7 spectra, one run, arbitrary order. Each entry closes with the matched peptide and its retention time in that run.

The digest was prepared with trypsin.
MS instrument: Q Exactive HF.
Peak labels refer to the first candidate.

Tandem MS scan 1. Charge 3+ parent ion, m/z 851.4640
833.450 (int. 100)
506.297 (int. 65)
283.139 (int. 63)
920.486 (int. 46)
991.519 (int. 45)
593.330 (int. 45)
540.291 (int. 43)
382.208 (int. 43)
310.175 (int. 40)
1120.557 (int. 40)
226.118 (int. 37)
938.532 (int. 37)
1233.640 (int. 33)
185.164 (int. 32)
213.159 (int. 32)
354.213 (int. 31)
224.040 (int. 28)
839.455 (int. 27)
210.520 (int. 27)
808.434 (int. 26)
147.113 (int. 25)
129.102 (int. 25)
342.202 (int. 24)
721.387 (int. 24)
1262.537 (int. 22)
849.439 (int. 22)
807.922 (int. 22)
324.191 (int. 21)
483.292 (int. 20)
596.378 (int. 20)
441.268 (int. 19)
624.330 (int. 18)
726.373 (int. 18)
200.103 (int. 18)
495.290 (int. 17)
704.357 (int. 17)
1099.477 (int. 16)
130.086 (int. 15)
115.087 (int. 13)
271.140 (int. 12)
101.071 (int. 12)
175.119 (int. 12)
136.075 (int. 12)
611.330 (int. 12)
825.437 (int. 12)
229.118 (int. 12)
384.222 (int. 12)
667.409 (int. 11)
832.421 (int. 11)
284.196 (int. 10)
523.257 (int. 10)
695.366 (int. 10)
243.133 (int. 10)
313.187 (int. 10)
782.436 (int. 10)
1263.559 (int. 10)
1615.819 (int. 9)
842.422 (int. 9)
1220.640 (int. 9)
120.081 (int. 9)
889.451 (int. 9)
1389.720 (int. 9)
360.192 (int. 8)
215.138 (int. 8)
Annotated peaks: 101.071 = immonium Q | 129.102 = y1-18 | 130.086 = y1-17 | 136.075 = immonium Y | 147.113 = y1 | 185.164 = a2 | 200.103 = AQ internal | 213.159 = b2 | 215.138 = IE-28 internal | 226.118 = PQ internal | 243.133 = IE internal | 271.140 = AQA internal | 283.139 = PQG internal | 284.196 = b3 | 310.175 = y2 | 313.187 = IAQ internal | 324.191 = VIE-18 internal | 342.202 = VIE internal | 360.192 = PVY internal | 382.208 = GVPQ internal | 384.222 = IAQA internal | 483.292 = b5 | 495.290 = PQGVI internal | 506.297 = y4 | 593.330 = y5 | 596.378 = b6 | 624.330 = PQGVIE internal | 667.409 = b7 | 695.366 = y13^2+ | 704.357 = y6-17 | 721.387 = y6 | 782.436 = b8 | 807.922 = y15^2+ | 832.421 = y7-17 | 839.455 = b9 | 849.439 = y7 | 920.486 = y8 | 938.532 = b10 | 991.519 = y9 | 1120.557 = y10 | 1220.640 = b13 | 1233.640 = y11 | 1389.720 = y13
Candidates:
* VIAQALADGVPQGVIEAAQQSPVYK 0.99
RT: 50.7 min

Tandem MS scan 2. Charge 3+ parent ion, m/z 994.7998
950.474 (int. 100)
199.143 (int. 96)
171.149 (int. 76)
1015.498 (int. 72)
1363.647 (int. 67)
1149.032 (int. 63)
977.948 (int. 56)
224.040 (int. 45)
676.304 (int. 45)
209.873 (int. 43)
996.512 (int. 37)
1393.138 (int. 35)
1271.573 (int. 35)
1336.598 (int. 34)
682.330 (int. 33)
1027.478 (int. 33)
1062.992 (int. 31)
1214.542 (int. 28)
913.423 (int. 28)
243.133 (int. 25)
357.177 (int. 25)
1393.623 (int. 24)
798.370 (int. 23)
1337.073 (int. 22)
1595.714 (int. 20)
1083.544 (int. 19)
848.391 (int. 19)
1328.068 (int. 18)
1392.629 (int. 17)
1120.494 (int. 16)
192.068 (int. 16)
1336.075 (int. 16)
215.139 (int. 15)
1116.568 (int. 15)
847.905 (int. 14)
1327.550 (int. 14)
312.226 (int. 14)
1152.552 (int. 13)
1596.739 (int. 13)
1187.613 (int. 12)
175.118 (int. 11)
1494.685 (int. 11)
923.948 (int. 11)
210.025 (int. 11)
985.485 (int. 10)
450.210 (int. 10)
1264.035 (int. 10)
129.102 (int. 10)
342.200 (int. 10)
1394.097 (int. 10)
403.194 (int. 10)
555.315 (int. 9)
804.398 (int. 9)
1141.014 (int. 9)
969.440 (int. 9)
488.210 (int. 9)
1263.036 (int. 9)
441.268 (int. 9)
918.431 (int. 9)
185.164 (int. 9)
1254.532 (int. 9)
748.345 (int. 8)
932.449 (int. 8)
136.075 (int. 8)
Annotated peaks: 171.149 = a2 | 175.118 = y1 | 199.143 = b2 | 215.139 = IE-28 internal | 243.133 = IE internal | 312.226 = b3 | 342.200 = VIE internal | 357.177 = IEN internal | 441.268 = b4 | 450.210 = y4 | 555.315 = b5 | 676.304 = y6 | 682.330 = y12^2+ | 798.370 = y14^2+ | 804.398 = y7 | 847.905 = y15^2+ | 913.423 = y16^2+ | 918.431 = y8 | 969.440 = y17-17^2+ | 977.948 = y17^2+ | 1015.498 = y9 | 1027.478 = y18^2+ | 1062.992 = y19^2+ | 1149.032 = y21^2+ | 1152.552 = y10 | 1214.542 = y22^2+ | 1263.036 = y23-17^2+ | 1271.573 = y23^2+ | 1336.075 = y24^2+ | 1363.647 = y12 | 1392.629 = y25^2+ | 1393.138 = y25^2+ M+1 | 1494.685 = y13 | 1595.714 = y14
Candidates:
* VVIENMGDAVEMVTMPNHPNKPEMGSR 0.99
RT: 43.1 min

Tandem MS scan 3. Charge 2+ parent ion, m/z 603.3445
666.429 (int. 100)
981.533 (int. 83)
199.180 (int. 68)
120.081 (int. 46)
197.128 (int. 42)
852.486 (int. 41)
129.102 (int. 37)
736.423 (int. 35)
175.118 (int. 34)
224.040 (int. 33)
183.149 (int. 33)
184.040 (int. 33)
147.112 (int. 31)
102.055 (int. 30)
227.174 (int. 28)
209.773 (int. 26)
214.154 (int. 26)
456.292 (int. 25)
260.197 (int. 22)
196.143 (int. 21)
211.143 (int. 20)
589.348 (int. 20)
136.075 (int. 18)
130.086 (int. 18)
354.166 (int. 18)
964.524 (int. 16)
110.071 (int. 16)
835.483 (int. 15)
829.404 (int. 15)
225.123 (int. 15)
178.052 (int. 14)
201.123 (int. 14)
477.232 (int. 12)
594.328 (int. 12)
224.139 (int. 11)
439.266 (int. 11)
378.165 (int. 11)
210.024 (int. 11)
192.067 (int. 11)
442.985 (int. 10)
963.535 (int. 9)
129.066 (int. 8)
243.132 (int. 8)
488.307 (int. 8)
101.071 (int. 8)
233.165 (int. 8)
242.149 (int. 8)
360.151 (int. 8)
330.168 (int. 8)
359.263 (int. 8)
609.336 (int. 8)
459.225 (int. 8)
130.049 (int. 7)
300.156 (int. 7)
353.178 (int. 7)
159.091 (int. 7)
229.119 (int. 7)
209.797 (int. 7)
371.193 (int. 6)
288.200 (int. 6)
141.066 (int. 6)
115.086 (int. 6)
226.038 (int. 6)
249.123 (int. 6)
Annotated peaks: 101.071 = a1 | 102.055 = immonium E | 120.081 = immonium F | 129.102 = y1-18 | 130.086 = y1-17 | 147.112 = y1 | 214.154 = a2 | 224.139 = b2-18 | 225.123 = b2-17 | 242.149 = b2 | 260.197 = y2 | 353.178 = b3-18 | 354.166 = b3-17 | 359.263 = y3 | 360.151 = FTE-18 internal | 371.193 = b3 | 378.165 = FTE internal | 477.232 = EVFT internal | 488.307 = y4 | 589.348 = y5 | 594.328 = precursor-18^2+ | 736.423 = y6 | 829.404 = b7-18 | 835.483 = y7 | 964.524 = y8
Candidates:
* QLEVFTEVLK 0.99
RT: 48.0 min

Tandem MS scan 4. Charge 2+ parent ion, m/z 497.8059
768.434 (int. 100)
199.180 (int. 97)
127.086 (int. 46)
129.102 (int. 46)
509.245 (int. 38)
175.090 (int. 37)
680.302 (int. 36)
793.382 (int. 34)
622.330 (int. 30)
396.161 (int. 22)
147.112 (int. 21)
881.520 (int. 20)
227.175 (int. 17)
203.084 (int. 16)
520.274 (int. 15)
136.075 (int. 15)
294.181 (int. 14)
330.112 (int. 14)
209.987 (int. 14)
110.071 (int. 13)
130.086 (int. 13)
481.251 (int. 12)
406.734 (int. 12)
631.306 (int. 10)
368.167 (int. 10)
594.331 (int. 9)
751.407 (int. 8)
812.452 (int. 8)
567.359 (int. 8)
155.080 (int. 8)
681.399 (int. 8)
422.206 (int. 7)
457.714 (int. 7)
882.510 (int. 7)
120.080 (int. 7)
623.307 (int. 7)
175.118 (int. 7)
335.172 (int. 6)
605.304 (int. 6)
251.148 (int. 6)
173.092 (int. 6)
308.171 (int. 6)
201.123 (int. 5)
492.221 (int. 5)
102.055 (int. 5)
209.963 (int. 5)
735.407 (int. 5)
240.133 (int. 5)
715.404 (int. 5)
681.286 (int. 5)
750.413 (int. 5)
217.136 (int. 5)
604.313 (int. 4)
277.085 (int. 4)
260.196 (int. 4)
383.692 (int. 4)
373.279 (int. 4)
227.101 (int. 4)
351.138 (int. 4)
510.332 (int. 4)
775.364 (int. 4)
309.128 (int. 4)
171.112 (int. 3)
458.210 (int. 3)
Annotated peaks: 110.071 = immonium H | 129.102 = y1-18 | 130.086 = y1-17 | 147.112 = y1 | 199.180 = a2 | 227.175 = b2 | 260.196 = y2 | 308.171 = GHL internal | 309.128 = NGH internal | 373.279 = y3 | 396.161 = SNGH internal | 510.332 = y4 | 567.359 = y5 | 594.331 = a6 | 604.313 = b6-18 | 605.304 = b6-17 | 622.330 = b6 | 681.399 = y6 | 735.407 = b7 | 750.413 = y7-18 | 751.407 = y7-17 | 768.434 = y7 | 881.520 = y8
Candidates:
* IISNGHLLK 0.99
RT: 22.8 min

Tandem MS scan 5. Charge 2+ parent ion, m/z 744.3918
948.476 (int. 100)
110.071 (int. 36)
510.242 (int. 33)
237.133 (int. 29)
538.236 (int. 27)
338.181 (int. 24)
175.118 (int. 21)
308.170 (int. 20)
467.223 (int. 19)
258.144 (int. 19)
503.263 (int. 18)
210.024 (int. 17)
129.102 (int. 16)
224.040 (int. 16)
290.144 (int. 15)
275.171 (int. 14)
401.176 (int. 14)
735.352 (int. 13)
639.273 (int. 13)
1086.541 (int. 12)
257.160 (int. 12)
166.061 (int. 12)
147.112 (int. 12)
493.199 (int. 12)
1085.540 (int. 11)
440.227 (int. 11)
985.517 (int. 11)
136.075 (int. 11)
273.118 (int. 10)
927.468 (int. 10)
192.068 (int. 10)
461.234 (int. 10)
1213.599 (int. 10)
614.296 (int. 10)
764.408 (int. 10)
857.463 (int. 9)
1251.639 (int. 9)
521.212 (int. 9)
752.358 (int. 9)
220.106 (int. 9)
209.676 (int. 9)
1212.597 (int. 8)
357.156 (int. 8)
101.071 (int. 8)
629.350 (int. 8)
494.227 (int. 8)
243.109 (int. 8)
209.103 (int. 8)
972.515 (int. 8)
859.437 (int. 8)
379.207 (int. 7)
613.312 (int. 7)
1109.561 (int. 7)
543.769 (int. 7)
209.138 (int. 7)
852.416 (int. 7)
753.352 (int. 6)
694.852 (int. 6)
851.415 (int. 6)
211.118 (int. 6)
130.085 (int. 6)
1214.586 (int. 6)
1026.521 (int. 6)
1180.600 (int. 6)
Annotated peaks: 101.071 = immonium Q | 110.071 = immonium H | 129.102 = y1-18 | 130.085 = y1-17 | 147.112 = y1 | 209.138 = a2 | 237.133 = b2 | 257.160 = y2-18 | 258.144 = y2-17 | 275.171 = y2 | 308.170 = b3 | 357.156 = QPM internal | 379.207 = b4 | 503.263 = y4 | 614.296 = y5-17 | 629.350 = b6 | 694.852 = y12^2+ | 857.463 = b8 | 859.437 = y7 | 972.515 = y8 | 985.517 = b9 | 1109.561 = y9 | 1180.600 = y10 | 1213.599 = b11 | 1251.639 = y11
Candidates:
* VHAAHLLDQPMQK 0.99
Probable co-eluting peptide: TGNQHPVLGDEYR [z=2] - 175.118 = y1 | 273.118 = b3 | 338.181 = y2 | 401.176 = b4 | 467.223 = y3 | 538.236 = b5 | 639.273 = y5 | 752.358 = y6 | 948.476 = y8 | 1085.540 = y9
RT: 23.0 min

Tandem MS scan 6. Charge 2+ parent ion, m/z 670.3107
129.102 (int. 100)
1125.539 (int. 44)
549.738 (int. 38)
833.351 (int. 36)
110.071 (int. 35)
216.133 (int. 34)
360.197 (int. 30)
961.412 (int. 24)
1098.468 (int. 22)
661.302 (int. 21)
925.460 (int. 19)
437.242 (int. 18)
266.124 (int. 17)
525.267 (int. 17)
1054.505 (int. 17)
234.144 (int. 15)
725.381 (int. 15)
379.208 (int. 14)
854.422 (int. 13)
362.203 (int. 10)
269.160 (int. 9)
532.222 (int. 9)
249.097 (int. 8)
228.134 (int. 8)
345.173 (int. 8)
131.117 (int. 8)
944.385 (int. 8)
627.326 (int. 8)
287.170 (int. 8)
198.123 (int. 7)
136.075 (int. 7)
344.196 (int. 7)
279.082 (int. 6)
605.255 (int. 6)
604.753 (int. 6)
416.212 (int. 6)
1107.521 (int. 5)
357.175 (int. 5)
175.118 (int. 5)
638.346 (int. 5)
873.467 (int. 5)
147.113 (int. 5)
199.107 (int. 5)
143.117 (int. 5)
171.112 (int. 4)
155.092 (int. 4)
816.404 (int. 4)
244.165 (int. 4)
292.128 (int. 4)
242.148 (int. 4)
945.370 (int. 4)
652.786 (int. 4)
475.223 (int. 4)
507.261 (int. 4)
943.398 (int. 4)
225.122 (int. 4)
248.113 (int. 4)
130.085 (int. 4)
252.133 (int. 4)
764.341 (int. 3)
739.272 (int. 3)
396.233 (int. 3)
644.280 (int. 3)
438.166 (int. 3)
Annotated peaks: 110.071 = immonium H | 175.118 = y1 | 225.122 = b2-17 | 242.148 = b2 | 360.197 = y4 | 379.208 = b3 | 475.223 = y5 | 507.261 = b4 | 549.738 = y10^2+ | 604.753 = y11-18^2+ | 605.255 = y11-17^2+ | 644.280 = y6-17 | 661.302 = y6 | 833.351 = y8 | 943.398 = y9-18 | 944.385 = y9-17 | 961.412 = y9 | 1098.468 = y10
Candidates:
* LQHQGDWDGAGR 0.99
Probable co-eluting peptide: SKAEAESLYQSK [z=2] - 147.113 = y1 | 216.133 = b2 | 234.144 = y2 | 287.170 = b3 | 362.203 = y3 | 416.212 = b4 | 525.267 = y4 | 638.346 = y5 | 725.381 = y6 | 816.404 = b8 | 854.422 = y7 | 925.460 = y8 | 1054.505 = y9 | 1107.521 = b10 | 1125.539 = y10
RT: 20.2 min

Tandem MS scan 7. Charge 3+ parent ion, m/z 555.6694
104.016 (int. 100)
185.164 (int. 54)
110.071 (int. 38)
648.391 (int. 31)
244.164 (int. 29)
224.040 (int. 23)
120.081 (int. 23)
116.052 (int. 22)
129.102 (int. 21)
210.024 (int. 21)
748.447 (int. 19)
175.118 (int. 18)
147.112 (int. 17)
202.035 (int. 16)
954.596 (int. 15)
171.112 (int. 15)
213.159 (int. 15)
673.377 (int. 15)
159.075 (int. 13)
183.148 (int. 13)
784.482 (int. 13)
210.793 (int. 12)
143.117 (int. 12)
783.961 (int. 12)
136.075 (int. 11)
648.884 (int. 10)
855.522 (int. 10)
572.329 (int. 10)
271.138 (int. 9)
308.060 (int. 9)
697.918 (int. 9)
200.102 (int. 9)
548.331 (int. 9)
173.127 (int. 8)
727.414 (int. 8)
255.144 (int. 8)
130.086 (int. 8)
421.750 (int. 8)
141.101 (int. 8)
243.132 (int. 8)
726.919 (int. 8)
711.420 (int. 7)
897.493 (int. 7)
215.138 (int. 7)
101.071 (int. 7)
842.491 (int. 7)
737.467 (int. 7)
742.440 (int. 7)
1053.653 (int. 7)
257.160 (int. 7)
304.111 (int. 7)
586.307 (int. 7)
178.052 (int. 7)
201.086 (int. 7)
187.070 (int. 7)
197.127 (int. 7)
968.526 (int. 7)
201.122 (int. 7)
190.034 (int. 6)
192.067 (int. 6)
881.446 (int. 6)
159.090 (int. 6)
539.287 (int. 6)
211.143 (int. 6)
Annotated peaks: 101.071 = immonium Q | 129.102 = y1-18 | 130.086 = y1-17 | 147.112 = y1 | 185.164 = a2 | 213.159 = b2 | 244.164 = y2 | 271.138 = AAQ internal | 711.420 = b13^2+ | 726.919 = y13^2+ | 727.414 = y13^2+ M+1 | 742.440 = y6 | 855.522 = y7 | 954.596 = y8 | 1053.653 = y9
Candidates:
* VLEAAQVVLKEQLPK 0.99
RT: 40.7 min